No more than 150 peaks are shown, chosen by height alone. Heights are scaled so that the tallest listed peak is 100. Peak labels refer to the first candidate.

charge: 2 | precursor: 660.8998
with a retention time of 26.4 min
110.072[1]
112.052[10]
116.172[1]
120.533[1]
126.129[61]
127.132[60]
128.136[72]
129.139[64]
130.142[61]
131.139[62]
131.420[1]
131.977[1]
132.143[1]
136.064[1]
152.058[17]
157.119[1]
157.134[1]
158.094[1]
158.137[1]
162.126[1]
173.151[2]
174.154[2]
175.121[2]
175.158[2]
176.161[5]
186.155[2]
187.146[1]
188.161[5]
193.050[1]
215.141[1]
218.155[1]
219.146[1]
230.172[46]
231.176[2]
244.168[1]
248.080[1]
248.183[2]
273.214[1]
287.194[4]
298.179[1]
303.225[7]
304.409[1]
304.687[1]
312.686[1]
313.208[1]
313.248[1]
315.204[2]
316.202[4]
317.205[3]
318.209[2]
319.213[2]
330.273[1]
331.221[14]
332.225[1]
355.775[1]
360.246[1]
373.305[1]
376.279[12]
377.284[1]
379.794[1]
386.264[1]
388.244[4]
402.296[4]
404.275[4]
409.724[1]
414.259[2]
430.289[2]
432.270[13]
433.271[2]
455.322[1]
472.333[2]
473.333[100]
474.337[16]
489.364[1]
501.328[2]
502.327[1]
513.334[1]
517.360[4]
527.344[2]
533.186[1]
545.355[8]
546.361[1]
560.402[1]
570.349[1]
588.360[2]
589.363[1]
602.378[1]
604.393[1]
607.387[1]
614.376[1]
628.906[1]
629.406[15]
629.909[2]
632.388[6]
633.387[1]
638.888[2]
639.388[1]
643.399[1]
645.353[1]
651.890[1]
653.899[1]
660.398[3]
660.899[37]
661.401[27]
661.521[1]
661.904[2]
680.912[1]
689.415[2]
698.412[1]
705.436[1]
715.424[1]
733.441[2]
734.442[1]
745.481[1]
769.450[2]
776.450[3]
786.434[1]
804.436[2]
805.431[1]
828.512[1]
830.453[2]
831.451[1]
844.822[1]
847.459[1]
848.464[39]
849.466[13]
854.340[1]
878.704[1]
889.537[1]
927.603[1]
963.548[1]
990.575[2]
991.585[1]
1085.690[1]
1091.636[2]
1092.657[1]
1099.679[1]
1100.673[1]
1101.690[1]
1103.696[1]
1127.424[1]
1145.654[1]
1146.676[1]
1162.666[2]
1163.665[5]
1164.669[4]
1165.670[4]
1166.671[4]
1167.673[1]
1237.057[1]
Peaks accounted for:
376.28,y1+
473.33,y2+
588.36,y3+
689.42,y4+
776.45,y5+
990.58,y7+
331.22,b1+
432.27,b2+
545.36,b3+
632.39,b4+
733.44,b5+
848.46,b6+
455.32,y2-H2O+
570.35,y3-H2O+
414.26,b2-H2O+
527.34,b3-H2O+
614.38,b4-H2O+
715.42,b5-H2O+
830.45,b6-H2O+
303.23,a1+
404.28,a2+
517.36,a3+
604.39,a4+
705.44,a5+
651.89,p-H2O++
660.90,p++
187.15,TL-CO internal
215.14,TL internal
230.17,intact tag
126.13,tag reporter
127.13,tag reporter
128.14,tag reporter
129.14,tag reporter
130.14,tag reporter
131.14,tag reporter
132.14,tag reporter M+1
231.18,intact tag M+1
332.23,b1+ M+1
377.28,y1+ M+1
433.27,b2+ M+1
474.34,y2+ M+1
546.36,b3+ M+1
589.36,y3+ M+1
633.39,b4+ M+1
661.40,p++ M+1
661.90,p++ M+2
734.44,b5+ M+1
831.45,b6-H2O+ M+1
849.47,b6+ M+1
991.59,y7+ M+1
Ranking:
  [+229.1629]-TTLSTDPK[+229.1629], very high, 99%
Modified residues: a TMT 6/10/11-plex tag on the N-terminus and a TMT 6/10/11-plex tag on K8
Molecular formula: C52[13C]8H103N11[15N]2O19
Monoisotopic mass: 1319.7702 Da
Explained intensity: 82%
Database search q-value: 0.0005
Precursor neutral mass: 1319.785 Da
Order not fixed by the main ion series: none

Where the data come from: Proteolytic enzyme: trypsin. Method used for fragmentation: HCD.